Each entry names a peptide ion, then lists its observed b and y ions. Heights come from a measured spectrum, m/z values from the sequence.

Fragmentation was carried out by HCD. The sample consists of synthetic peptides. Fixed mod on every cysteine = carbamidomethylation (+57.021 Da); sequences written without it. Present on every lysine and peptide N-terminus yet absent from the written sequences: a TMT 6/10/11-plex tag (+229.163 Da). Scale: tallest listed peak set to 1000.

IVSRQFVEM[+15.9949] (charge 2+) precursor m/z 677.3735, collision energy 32
166.053: 140 y1+ | 295.096: 80 y2+ |
343.254: 270 b1+ | 407.261: 80 b5++ |
442.323: 170 b2+ | 480.795: 160 b6++ |
529.355: 70 b3+ | 530.329: 240 b7++ |
541.233: 20 y4+ | 594.851: 1000 b8++ |
685.456: 90 b4+ | 813.514: 20 b5+ |
912.424: 70 y7+ | 960.583: 40 b6+ |
1011.493: 220 y8+ | 1059.651: 100 b7+ |
1188.694: 60 b8+

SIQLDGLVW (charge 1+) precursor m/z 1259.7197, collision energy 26
317.202: 20 b1+ | 430.286: 60 b2+ |
558.345: 120 b3+ | 671.429: 110 b4+ |
702.382: 10 y6+ | 786.456: 450 b5+ |
830.441: 10 y7+ | 843.477: 120 b6+ |
956.561: 570 b7+ | 1055.630: 1000 b8+

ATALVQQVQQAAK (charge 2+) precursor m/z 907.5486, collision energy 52
301.207: 580 b1+ | 376.276: 150 y1+ |
402.255: 870 b2+ | 447.313: 90 y2+ |
473.292: 1000 b3+ | 518.350: 50 y3+ |
586.376: 570 b4+ | 646.409: 10 y4+ |
685.445: 150 b5+ | 757.449: 10 y12++ |
813.503: 50 b6+ | 941.562: 10 b7+